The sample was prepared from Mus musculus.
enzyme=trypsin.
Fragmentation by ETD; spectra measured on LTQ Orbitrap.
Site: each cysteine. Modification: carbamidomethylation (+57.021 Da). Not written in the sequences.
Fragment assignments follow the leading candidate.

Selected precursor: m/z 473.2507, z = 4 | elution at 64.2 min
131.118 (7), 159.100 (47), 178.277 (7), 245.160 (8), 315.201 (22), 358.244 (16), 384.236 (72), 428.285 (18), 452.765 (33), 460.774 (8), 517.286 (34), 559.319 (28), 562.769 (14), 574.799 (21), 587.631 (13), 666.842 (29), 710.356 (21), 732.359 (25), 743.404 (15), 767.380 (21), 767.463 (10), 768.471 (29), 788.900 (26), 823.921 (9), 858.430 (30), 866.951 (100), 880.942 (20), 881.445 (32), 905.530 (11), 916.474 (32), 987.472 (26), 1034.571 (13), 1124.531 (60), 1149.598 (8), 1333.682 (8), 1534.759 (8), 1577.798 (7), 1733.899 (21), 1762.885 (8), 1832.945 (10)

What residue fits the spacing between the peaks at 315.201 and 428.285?
Observed difference: 113.084. Matching residue: leucine or isoleucine (L/I). Residue mass: 113.084.

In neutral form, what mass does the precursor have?
M = (m/z − 1.00728) × 4 = 1888.974 Da.

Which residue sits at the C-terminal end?
The residue is arginine (R).

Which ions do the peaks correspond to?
[(159.100, "z1"), (315.201, "z2"), (428.285, "z3"), (767.463, "z6"), (384.236, "z6^2"), (452.765, "z7^2"), (517.286, "z8^2"), (574.799, "z9^2"), (666.842, "z11^2"), (710.356, "z12^2"), (767.380, "z13^2"), (823.921, "z14^2"), (880.942, "z15^2"), (587.631, "z15^3"), (131.118, "c1"), (245.160, "c2"), (358.244, "c3"), (559.319, "c5"), (743.404, "c7"), (858.430, "c8"), (987.472, "c9"), (1124.531, "c10"), (562.769, "c10^2"), (732.359, "c13^2"), (788.900, "c14^2"), (866.951, "c15^2"), (768.471, "z6+H"), (905.530, "z7+H"), (1034.571, "z8+H"), (1149.598, "z9+H"), (1333.682, "z11+H"), (1534.759, "z13+H"), (881.445, "z15^2 isotope")]

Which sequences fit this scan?
LNINSSPDEHEPLLRR (very strong, 99%)

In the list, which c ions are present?
c1, c2, c3, c5, c7, c8, c9, c10, c13, c14 and c15.